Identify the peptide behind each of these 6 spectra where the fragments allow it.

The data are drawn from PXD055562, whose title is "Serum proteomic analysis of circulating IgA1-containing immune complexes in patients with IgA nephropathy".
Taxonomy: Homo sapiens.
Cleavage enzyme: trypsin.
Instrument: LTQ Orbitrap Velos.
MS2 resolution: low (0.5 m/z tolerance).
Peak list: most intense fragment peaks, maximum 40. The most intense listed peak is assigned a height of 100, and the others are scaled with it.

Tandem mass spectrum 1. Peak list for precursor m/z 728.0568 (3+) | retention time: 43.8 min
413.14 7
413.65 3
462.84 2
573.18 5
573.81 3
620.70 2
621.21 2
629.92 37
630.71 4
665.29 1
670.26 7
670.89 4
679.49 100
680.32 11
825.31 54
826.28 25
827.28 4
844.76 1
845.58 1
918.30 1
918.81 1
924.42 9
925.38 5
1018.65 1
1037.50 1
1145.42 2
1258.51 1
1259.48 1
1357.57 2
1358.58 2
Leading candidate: KAFHTFCVVLLVFGSVSEAK 55%
Peaks accounted for:
mz,ion
825.31,b15++
629.92,b11++
670.89,b12-H2O++
573.81,b10++

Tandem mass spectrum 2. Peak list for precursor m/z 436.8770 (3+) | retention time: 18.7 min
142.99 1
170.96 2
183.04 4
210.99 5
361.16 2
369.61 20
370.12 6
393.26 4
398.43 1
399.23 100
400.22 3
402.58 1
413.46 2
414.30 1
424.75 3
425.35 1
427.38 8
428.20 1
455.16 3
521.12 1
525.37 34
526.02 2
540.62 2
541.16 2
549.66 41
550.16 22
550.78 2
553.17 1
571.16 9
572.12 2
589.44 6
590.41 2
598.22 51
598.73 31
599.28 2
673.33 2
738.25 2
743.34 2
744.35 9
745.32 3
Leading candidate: LPGCAEPWNHGK 99%
Intensity explained: 60% | From protein: Immunoglobulin heavy constant alpha 1 (IGHA1, P01876) | Specificity: one end was not made by the enzyme
Peaks accounted for:
mz,ion
399.23,y11+++
598.22,y11++
549.66,y10++
369.61,y6++
571.16,b6
210.99,b2
183.04,a2
455.16,y4
572.12,b6 isotope
738.25,y6
540.62,y10-H2O++

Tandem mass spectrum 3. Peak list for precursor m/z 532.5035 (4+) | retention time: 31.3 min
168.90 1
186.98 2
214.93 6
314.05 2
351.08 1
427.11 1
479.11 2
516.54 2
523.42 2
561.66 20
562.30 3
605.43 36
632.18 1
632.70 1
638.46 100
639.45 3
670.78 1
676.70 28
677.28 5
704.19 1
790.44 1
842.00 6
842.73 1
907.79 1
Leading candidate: VDVMCTAFHDNEETFLKK 90%
Intensity explained: 88% | From protein: Albumin (ALB, P02768) | Specificity: one end was not made by the enzyme
Peaks accounted for:
mz,ion
638.46,y16+++
605.43,y15+++
676.70,y17+++
561.66,y14+++
214.93,b2
842.00,y14++
562.30,y9++
314.05,b3

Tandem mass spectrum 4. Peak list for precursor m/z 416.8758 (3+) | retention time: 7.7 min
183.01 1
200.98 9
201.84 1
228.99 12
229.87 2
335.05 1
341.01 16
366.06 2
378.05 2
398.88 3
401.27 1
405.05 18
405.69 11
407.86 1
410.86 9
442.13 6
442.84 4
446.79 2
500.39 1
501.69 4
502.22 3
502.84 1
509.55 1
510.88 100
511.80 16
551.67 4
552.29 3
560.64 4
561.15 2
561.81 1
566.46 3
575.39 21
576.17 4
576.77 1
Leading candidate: VEHSVRYQCK 99%
Intensity explained: 70% | From protein: Haptoglobin (HP, P00738) | Specificity: one end was not made by the enzyme
Peaks accounted for:
mz,ion
510.88,y8++
575.39,y9++
341.01,y8+++
228.99,b2
200.98,a2
410.86,parent-H2O+++
442.13,y7++
501.69,y8-H2O++
551.67,b9++
552.29,b5
398.88,y6++
378.05,y3
366.06,b3

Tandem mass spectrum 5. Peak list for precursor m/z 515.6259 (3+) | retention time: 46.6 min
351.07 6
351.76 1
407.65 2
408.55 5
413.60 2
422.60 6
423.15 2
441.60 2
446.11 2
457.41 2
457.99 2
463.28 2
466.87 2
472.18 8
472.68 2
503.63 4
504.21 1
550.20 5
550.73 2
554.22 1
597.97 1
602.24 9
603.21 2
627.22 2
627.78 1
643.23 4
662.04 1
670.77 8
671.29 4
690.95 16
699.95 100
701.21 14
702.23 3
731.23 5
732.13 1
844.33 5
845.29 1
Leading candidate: unassigned

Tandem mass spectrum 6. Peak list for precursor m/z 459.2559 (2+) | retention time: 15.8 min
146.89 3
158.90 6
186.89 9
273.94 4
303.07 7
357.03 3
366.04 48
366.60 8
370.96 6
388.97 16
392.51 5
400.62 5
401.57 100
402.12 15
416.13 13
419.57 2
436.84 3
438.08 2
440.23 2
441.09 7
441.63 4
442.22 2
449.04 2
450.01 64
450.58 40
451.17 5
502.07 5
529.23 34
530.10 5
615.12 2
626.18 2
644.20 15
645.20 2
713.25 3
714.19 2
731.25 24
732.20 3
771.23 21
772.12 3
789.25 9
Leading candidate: SEGEVLRK 50%
Peaks accounted for:
mz,ion
450.01,parent-H2O++
771.23,b7
644.20,y5
416.13,y3
303.07,y2
502.07,b5
273.94,b3
146.89,y1
772.12,b7 isotope
615.12,b6
626.18,y5-H2O
645.20,y5 isotope